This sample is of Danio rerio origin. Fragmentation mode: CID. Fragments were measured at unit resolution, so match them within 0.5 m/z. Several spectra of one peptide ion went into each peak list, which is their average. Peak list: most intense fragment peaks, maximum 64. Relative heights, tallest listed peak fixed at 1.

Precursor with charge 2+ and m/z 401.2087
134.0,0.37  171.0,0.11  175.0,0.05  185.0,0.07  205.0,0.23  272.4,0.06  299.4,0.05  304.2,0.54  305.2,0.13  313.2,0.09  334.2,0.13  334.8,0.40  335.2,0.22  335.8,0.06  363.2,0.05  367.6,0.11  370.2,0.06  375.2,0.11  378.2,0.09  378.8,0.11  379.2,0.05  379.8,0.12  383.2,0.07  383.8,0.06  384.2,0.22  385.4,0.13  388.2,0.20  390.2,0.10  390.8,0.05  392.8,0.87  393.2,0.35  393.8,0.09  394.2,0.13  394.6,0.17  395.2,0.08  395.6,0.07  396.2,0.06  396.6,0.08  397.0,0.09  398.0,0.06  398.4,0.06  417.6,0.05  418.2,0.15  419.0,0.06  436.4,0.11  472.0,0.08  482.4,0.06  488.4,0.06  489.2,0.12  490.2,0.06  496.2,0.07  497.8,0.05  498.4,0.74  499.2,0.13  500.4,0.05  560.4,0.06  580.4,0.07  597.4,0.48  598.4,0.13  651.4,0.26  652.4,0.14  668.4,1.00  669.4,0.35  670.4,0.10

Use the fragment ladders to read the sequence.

The precursor at m/z 401.2087 with charge 2+ has a neutral mass of 800.403 Da.

Series: y; read from: C-terminus; start: water plus a proton (19.018):
y1 134.0: +115.0 = D
y2 205.0: +71.0 = A
y3 304.2: +99.2 = V
y4 418.2: +114.0 = N
y5 489.2: +71.0 = A
MH+ - last y ion: 312.2 = a gap consistent with R + R

b ladder, read from the N-terminal end, beginning with a proton (1.007):
b2 185.0: +184.0 = perhaps A + L/I, or P + S (order unknown)
b3 313.2: +128.2 = K/Q
b4 384.2: +71.0 = A
b5 498.4: +114.2 = N
b6 597.4: +99.0 = V
b7 668.4: +71.0 = A
From the last b ion to the whole peptide (MH+ - H2O): 115.0 = D

From these steps alone: [gap 184.0](K/Q)ANVAD.

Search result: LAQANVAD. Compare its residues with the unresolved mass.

LA weighs 184.121, for the gap of 184.0.
Its calculated mass is 800.403 Da, and the precursor gives 800.403.

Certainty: 0.99
Labelled peaks: 134.0 = y1, 185.0 = b2, 205.0 = y2, 304.2 = y3, 313.2 = b3, 384.2 = b4, 418.2 = y4, 489.2 = y5, 498.4 = b5, 499.2 = b5 iso1, 580.4 = b6-NH3, 597.4 = b6, 598.4 = b6 iso1, 651.4 = b7-NH3, 652.4 = b7-NH3 iso1, 668.4 = b7, 669.4 = b7 iso1